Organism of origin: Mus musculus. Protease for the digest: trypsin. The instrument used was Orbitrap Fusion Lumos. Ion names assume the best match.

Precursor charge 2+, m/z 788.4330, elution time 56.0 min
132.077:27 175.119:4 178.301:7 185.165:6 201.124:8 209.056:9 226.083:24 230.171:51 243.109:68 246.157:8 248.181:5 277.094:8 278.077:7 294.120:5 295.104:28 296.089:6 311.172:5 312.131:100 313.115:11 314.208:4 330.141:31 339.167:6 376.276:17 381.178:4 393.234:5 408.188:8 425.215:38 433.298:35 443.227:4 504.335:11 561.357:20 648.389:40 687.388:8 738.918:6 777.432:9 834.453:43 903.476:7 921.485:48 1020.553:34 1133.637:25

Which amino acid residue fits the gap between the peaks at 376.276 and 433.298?
It works out to 57.022, which fits glycine (G) (residue mass 57.021).

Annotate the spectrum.
y1 +K[+229.1629] at 376.276; y2 +G at 433.298; y3 +A at 504.335; y4 +G at 561.357; y5 +S at 648.389; y6 +E at 777.432; y7 +G at 834.453; y8 +S at 921.485; y9 +V at 1020.553; y10 +I at 1133.637; b2 +NQ at 243.109; b3 +S at 330.141; b4 +I at 443.227; y8-H2O at 903.476; b2-NH3 at 226.083; b3-H2O at 312.131; b3-NH3 at 313.115; b4-H2O at 425.215; internal-SI at 201.124; internal-SII at 314.208; cleaved tag at 230.171

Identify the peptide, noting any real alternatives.
1. NQSIIVSGESGAGK[+229.1629] (99%)